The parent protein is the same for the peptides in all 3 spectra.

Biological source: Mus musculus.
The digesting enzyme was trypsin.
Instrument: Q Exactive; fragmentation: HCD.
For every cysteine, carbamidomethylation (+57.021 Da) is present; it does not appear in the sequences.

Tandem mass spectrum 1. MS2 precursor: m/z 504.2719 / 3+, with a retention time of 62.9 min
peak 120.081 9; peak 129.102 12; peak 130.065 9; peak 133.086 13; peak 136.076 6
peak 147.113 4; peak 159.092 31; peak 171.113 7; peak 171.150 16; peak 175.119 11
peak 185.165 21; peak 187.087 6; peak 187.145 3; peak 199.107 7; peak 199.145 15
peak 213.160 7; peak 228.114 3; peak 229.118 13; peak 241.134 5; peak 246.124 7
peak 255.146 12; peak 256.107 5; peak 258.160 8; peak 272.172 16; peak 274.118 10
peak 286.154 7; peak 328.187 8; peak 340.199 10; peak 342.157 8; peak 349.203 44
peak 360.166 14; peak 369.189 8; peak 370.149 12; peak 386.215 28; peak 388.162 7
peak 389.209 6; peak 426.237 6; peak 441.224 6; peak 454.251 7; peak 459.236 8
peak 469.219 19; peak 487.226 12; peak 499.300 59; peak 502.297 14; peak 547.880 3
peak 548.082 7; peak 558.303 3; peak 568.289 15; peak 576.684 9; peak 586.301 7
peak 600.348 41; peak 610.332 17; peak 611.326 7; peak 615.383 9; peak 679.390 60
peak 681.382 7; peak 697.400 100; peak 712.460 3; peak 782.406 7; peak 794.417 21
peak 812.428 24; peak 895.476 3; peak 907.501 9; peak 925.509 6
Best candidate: GGSWVVIDPTINPR, almost certain, 99%
Ions assigned: 697.400 y6+ | 679.390 y6-H2O+ | 499.300 y4+ | 349.203 y6++ | 600.348 y5+ | 159.092 imm(W) | 386.215 y3+ | 812.428 y7+ | 794.417 y7-H2O+ | 185.165 internal VI-CO | 469.219 b5-H2O+ | 272.172 y2+ | 171.150 internal VV-CO | 199.145 internal VV | 568.289 b6-H2O+ | 360.166 a4+ | 229.118 internal ID | 487.226 b5+ | 370.149 b4-H2O+ | 255.146 y2-NH3+ | 175.119 y1+ | 340.199 y6-H2O++ | 274.118 internal SW | 907.501 y8-H2O+ | 369.189 y3-NH3+ | 328.187 internal VID | 459.236 a5+ | 258.160 internal WV-CO | 586.301 b6+ | 286.154 internal WV | 388.162 b4+ | 213.160 internal VI | 171.113 internal PT-CO | 199.107 internal PT | 246.124 internal SW-CO | 454.251 y8-H2O++ | 426.237 internal PTIN | 925.509 y8+ | 256.107 internal SW-H2O | 558.303 a6+

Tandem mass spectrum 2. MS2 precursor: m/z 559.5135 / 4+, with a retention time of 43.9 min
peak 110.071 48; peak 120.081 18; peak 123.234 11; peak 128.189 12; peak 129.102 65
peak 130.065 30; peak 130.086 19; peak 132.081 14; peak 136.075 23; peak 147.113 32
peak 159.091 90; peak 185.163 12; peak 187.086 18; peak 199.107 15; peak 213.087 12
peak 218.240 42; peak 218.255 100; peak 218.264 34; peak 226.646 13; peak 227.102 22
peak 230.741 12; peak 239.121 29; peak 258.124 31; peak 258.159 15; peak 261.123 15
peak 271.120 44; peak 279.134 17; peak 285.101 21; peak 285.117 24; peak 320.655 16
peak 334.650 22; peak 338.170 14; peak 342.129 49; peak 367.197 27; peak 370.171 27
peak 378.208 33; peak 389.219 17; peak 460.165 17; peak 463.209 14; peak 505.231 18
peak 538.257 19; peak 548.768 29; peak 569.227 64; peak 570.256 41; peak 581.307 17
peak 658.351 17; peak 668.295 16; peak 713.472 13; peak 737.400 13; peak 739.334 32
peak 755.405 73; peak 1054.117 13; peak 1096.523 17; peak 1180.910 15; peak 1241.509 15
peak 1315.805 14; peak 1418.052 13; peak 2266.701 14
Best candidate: HM(ox)FHVAWVDPEDPYKGYK, almost certain, 99%
Ions assigned: 159.091 imm(W) | 755.405 y6+ | 129.102 y1-H2O+ | 569.227 b4+ | 342.129 internal DPE | 110.071 imm(H) | 570.256 b9++ | 378.208 y6++ | 739.334 b6+ | 147.113 y1+ | 258.124 internal AW | 548.768 y9++ | 367.197 y3+ | 370.171 b6++ | 285.117 b4++ | 136.075 imm(Y) | 334.650 b5++ | 227.102 internal PE | 285.101 b2+ | 130.086 y1-NH3+ | 505.231 b4-CH4SO+ | 120.081 imm(F) | 658.351 y5+ | 1096.523 y9+ | 389.219 internal PYK | 668.295 b5+ | 261.123 internal PY | 199.107 internal PE-CO | 463.209 b7++ | 213.087 internal DP

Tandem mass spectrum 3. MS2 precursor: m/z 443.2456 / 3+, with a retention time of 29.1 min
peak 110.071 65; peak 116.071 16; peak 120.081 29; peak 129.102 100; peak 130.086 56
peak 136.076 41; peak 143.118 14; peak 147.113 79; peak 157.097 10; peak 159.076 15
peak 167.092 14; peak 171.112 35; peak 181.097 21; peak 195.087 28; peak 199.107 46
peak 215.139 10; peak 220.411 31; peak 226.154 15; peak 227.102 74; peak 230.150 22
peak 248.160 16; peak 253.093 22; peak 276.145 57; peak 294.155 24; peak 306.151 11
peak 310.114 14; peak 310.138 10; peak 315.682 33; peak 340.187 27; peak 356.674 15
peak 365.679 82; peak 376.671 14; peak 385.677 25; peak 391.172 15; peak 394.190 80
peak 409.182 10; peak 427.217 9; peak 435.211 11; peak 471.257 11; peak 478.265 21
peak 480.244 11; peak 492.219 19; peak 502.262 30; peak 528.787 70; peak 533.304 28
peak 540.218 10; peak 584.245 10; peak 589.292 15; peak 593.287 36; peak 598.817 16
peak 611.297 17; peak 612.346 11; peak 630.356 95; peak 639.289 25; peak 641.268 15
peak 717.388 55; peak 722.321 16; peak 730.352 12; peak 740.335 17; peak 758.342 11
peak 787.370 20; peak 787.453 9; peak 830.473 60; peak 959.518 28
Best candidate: LGTPELSPTERK, almost certain, 99%
Ions assigned: 129.102 y1-H2O+ | 630.356 y5+ | 147.113 y1+ | 528.787 y9++ | 830.473 y7+ | 130.086 y1-NH3+ | 717.388 y6+ | 171.112 b2+ | 315.682 y5++ | 959.518 y8+ | 533.304 y4+ | 340.187 internal PEL | 598.817 y11-H2O++ | 143.118 a2+ | 480.244 b5-H2O+ | 612.346 y5-H2O+ | 471.257 y8-H2O++ | 427.217 internal PELS

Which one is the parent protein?
Acetyl-CoA carboxylase 1 (Acaca, Q5SWU9).